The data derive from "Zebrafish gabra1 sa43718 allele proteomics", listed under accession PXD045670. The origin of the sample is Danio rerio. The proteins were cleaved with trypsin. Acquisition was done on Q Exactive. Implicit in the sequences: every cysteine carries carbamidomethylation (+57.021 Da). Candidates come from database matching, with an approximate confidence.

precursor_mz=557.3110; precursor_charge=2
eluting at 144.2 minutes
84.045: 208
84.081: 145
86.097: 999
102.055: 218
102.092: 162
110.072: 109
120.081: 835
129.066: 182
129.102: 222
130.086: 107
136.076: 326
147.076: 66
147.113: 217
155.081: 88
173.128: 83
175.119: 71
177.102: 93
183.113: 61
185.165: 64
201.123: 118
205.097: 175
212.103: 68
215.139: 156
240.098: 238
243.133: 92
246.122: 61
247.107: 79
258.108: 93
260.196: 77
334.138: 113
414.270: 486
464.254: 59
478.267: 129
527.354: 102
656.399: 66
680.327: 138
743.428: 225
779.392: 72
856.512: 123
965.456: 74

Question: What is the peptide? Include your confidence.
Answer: EQLSELPGLK
Estimated probability: 99%
Other candidates: none found

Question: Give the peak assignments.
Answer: 86.097 (imm L/I); 414.270 (y4); 240.098 (b2-18); 743.428 (y7); 129.102 (y1-18); 102.055 (a1); 147.113 (y1); 84.045 (imm E-18); 215.139 (int(EL-28)); 84.081 (imm K-17); 856.512 (y8); 201.123 (int(LS)); 130.086 (y1-17); 527.354 (y5); 258.108 (b2); 243.133 (int(EL)); 155.081 (int(PG)); 173.128 (int(LS-28)); 260.196 (y2); 779.392 (b7-18); 656.399 (y6); 183.113 (int(LS-18))